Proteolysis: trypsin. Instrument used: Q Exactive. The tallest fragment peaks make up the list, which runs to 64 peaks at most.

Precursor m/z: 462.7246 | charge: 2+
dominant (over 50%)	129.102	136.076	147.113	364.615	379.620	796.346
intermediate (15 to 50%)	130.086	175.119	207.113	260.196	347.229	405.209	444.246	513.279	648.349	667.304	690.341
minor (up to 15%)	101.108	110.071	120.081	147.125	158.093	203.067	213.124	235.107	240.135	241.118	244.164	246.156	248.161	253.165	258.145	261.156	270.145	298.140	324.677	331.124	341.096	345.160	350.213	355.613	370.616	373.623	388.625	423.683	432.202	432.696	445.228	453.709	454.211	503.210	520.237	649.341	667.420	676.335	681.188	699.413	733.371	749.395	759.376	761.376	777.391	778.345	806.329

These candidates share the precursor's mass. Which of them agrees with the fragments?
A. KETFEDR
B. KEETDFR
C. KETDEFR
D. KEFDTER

KEFDTER, labeled D.

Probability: 0.99
Fragment matches: [(796.346, "y6"), (667.304, "y5"), (405.209, "b3"), (175.119, "y1"), (520.237, "b4"), (454.211, "precursor-NH3²⁺"), (240.135, "b2-H2O"), (778.345, "y6-H2O"), (101.108, "a1"), (258.145, "b2"), (241.118, "b2-NH3"), (158.093, "y1-NH3"), (503.210, "b4-NH3"), (120.081, "F immonium")]